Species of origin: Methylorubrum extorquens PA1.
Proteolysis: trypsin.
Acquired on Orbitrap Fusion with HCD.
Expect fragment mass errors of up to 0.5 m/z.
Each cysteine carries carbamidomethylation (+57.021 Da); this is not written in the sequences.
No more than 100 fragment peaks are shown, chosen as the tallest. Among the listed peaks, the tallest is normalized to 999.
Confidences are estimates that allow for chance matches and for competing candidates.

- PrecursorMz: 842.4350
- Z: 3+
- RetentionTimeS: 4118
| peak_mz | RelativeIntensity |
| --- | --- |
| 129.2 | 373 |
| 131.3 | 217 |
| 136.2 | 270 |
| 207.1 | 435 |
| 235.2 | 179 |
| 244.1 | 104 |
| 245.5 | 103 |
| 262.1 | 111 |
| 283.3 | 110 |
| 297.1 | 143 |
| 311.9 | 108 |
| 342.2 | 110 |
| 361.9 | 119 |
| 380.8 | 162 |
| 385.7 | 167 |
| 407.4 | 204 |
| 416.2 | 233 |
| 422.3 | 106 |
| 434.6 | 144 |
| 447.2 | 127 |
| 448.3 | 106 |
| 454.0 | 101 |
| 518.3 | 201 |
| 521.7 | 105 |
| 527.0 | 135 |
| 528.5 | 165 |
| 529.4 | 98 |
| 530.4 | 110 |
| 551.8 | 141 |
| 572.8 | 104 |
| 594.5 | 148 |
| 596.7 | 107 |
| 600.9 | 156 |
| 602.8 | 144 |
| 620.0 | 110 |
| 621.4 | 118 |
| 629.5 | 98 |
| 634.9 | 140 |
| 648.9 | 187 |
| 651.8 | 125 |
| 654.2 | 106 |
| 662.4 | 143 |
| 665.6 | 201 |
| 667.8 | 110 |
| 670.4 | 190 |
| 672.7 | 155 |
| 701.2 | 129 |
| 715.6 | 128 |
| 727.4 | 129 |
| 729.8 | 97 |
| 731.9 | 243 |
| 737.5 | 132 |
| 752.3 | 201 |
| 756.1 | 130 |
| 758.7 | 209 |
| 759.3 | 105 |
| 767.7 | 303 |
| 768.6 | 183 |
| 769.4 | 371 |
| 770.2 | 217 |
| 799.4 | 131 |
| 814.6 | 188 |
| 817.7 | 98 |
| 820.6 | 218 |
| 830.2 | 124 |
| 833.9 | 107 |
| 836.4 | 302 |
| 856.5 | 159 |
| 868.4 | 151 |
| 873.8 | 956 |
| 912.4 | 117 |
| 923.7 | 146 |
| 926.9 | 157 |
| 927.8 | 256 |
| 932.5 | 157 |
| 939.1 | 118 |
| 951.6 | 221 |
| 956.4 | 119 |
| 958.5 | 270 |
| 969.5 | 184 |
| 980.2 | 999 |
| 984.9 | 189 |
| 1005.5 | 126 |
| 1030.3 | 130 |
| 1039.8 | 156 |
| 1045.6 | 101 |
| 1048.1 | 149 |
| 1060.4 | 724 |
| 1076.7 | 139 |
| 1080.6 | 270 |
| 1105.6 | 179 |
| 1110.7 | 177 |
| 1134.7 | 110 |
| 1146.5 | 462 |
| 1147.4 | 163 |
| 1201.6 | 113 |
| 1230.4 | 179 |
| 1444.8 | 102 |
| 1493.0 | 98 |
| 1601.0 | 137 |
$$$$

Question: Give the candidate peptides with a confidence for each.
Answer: AYATCGGVLVAVGDVERGELVPHR
Confidence in the match: very strong

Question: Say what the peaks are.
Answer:
  136.2 Imm-Y
  207.1 a(2)
  235.2 b(2)
  621.4 y(5)
  667.8 b(14)^2+
  731.9 y(13)^2+
  767.7 y(14)^2+
  836.4 parent-H2O^3+
  873.8 y(16)^2+
  951.6 y(18)^2+
  980.2 y(19)^2+
  1060.4 y(20)^2+
  1110.7 y(21)^2+
  1146.5 y(22)^2+

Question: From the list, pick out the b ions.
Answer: b2 and b14.

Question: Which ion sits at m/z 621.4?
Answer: That's y(5) at m/z 621.4, in other words the last 5 residues (LVPHR), charge 1+.

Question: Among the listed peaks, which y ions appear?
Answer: y5, y13, y14, y16, y18, y19, y20, y21 and y22.